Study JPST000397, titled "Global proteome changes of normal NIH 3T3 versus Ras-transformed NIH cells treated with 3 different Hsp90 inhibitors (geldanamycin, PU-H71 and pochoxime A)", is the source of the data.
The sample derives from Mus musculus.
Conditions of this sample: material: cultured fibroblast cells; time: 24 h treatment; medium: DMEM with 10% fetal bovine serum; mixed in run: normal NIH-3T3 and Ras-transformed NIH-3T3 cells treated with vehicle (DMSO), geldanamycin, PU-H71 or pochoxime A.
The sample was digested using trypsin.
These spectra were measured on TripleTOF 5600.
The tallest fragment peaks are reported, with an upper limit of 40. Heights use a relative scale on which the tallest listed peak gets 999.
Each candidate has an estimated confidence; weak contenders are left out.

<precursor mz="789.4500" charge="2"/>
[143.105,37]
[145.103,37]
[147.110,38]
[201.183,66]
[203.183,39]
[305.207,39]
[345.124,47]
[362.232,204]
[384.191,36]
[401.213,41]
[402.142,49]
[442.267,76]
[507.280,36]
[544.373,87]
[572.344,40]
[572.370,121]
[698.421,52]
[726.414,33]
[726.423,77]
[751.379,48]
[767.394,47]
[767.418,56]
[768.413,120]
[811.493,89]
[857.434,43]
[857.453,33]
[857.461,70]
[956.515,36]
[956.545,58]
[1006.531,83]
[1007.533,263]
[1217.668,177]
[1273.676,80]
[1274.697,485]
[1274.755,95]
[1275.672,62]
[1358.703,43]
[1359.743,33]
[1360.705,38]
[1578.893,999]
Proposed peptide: [+304.2054]-GPLPAAPPTAPER
Certainty: strong
Could also be: none close
Modifications: an iTRAQ 8-plex tag on the N-terminus; Molecular formula: C64[13C]7H116N19[15N]O20; Matched intensity: 19%; Backbone bonds with an ion: 5 of 12; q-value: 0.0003; Protein: Reticulon-4 (Rtn4, Q99P72); Location: 90-102; Measured neutral mass: 1576.885 Da
Peaks accounted for:
- 362.232: b1
- 572.370: b3
- 1274.755: b11
- 811.493: b6
- 544.373: a3
- 1006.531: y10
- 767.394: y7
- 401.213: y3
- 384.191: y3-NH3